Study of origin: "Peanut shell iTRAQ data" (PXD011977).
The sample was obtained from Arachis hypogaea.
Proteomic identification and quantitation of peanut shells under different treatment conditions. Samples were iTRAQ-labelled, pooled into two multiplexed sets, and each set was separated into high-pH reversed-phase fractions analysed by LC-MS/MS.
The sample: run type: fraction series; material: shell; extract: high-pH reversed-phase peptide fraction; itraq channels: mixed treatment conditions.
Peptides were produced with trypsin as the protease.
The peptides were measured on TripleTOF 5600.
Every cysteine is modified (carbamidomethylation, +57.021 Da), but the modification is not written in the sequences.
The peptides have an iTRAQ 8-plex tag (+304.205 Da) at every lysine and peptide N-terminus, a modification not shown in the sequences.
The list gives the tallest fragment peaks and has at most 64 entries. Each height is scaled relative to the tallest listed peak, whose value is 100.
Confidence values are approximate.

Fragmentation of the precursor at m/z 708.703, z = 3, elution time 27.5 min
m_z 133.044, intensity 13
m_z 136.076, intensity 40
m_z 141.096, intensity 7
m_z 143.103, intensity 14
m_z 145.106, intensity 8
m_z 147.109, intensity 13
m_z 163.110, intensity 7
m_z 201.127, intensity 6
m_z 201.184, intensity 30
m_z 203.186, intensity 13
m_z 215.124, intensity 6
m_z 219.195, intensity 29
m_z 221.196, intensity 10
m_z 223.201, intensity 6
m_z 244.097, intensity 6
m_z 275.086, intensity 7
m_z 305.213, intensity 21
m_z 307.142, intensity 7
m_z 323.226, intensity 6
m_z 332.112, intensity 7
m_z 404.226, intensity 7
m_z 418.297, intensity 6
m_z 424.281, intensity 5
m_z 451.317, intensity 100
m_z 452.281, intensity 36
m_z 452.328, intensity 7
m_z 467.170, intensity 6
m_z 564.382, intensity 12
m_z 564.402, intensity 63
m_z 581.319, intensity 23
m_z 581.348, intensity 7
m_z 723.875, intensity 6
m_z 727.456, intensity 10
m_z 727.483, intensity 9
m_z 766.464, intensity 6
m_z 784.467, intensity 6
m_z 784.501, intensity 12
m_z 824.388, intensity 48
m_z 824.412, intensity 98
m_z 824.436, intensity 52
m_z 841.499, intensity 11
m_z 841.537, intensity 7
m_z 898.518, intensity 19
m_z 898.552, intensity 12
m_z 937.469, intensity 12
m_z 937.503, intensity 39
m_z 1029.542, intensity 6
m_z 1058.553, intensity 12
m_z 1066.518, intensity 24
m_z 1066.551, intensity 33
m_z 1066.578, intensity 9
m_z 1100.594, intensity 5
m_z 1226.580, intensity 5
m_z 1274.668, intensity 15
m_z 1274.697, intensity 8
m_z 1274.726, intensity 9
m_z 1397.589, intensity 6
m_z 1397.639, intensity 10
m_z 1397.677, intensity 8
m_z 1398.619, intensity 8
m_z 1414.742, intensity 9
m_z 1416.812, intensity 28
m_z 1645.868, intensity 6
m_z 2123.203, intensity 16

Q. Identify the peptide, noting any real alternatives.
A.
#1 FEQDIECGGGYIK (prob. 99%)

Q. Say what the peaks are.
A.
m/z 451.32: y(1)
m/z 824.41: b(4)
m/z 564.40: y(2)
m/z 136.08: immonium Y
m/z 937.50: b(5)
m/z 452.28: b(1)
m/z 1066.55: b(6)
m/z 581.32: b(2)
m/z 305.21: whole tag
m/z 898.52: y(6)
m/z 133.04: immonium C(cam)
m/z 784.50: y(4)
m/z 1058.55: y(7)
m/z 841.50: y(5)
m/z 1397.64: b(10)
m/z 727.46: y(3)
m/z 1397.68: y(10)-18
m/z 424.28: a(1)
m/z 1226.58: b(7)

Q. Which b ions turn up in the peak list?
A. b1, b2, b4, b5, b6, b7 and b10.

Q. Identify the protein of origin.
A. Calreticulin (Ahy_B03g068215, A0A445A8Z7), residues 110 to 122 (other genes whose proteins hold it: 3).

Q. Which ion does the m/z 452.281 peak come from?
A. The m/z 452.281 peak is b(1), meaning the first residue (F), charge 1+.

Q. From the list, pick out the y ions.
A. y1, y2, y3, y4, y5, y6 and y7.